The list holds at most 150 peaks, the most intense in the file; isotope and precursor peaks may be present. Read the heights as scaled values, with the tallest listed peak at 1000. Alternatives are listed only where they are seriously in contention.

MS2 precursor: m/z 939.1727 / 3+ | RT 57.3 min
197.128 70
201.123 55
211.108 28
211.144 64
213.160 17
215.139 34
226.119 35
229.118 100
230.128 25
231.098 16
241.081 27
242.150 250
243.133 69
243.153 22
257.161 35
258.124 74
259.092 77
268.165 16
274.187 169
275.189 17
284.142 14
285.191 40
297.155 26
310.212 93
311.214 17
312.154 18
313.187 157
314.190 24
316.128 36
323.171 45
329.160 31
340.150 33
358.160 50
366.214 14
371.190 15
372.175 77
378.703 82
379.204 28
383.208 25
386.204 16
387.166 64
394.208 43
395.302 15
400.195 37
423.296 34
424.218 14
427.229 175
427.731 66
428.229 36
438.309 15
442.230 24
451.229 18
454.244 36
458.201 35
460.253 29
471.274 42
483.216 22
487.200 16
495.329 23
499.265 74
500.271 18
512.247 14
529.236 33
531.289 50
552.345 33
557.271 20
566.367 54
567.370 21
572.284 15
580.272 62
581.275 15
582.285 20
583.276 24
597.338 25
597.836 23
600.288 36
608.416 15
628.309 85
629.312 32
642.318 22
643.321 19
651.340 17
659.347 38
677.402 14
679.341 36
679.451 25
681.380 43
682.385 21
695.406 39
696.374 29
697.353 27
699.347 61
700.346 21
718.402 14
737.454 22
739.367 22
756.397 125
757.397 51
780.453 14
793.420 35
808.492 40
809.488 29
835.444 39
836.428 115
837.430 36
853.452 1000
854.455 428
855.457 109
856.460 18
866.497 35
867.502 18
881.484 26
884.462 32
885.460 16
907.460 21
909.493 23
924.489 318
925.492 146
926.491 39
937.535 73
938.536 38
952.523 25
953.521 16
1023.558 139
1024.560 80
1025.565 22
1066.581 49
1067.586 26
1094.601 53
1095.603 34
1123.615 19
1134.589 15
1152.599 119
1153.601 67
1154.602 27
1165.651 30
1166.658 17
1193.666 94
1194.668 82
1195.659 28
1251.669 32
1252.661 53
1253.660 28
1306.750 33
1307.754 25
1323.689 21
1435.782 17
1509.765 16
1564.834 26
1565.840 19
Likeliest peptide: AAVAWEAGKPLVIEEVEVAPPQAGEVR
P(correct): 0.99
Formula: C127H203N33O39 | Theoretical neutral mass: 2814.4916 Da | Backbone bonds with an ion: 20 of 26 | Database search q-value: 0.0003 | Measured neutral mass: 2814.496 Da
Interpreted peaks: int. EV-CO 201.123; int. EV-H2O 211.108; int. PL 211.144; int. LV 213.160; int. IE-CO 215.139; int. PQ 226.119; int. EV 229.118; int. AW-CO 230.128; int. EE-CO 231.098; int. EE-H2O 241.081; b3 242.150; int. IE 243.133; b3 M+1 243.153; y2-NH3 257.161; int. AW 258.124; int. EE 259.092; int. VAP 268.165; y2 274.187; y2 M+1 275.189; a4 285.191; int. PQA 297.155; int. PLV 310.212; int. PLV M+1 311.214; b4 313.187; b4 M+1 314.190; int. WE 316.128; int. PPQ 323.171; int. EEV-H2O 340.150; int. EEV 358.160; int. IEE 372.175; y7^2 378.703; y7^2 M+1 379.204; y3-NH3 386.204; int. AWE 387.166; int. APPQ 394.208; int. PLVI 423.296; y8^2 427.229; y8^2 M+1 427.731; int. AVAW 428.229; int. KPLV 438.309; int. PPQAG 451.229; int. AWEA 458.201; y4 460.253; a5 471.274; int. PQAGE 483.216; int. EEVE 487.200; b5 499.265; b5 M+1 500.271; y5 531.289; int. PPQAGE 580.272; int. PPQAGE M+1 581.275; int. PQAGEV 582.285; b12^2 597.338; b12^2 M+1 597.836; b6 628.309; b6 M+1 629.312; y6-NH3 642.318; y6-NH3 M+1 643.321; y6 659.347; int. PLVIEE 681.380; int. PLVIEE M+1 682.385; b7 699.347; b7 M+1 700.346; b14^2 718.402; y7-NH3 739.367; y7 756.397; y7 M+1 757.397; y8-H2O 835.444; y8-NH3 836.428; y8-NH3 M+1 837.430; y8 853.452; y8 M+1 854.455; y8 M+2 855.457; y8 M+3 856.460; b9 884.462; b9 M+1 885.460; y9-NH3 907.460; y17-NH3^2 909.493; y9 924.489; y9 M+1 925.492; y9 M+2 926.491; y10 1023.558; y10 M+1 1024.560; y10 M+2 1025.565; b11 1094.601; b11 M+1 1095.603; y11-H2O 1134.589; y11 1152.599; y11 M+1 1153.601; y11 M+2 1154.602; b12 1193.666; b12 M+1 1194.668; y12 1251.669; b13 1306.750; b13 M+1 1307.754; b14 1435.782; y14 1509.765; b15 1564.834; b15 M+1 1565.840

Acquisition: The digesting enzyme was trypsin. Precursors were fragmented using HCD.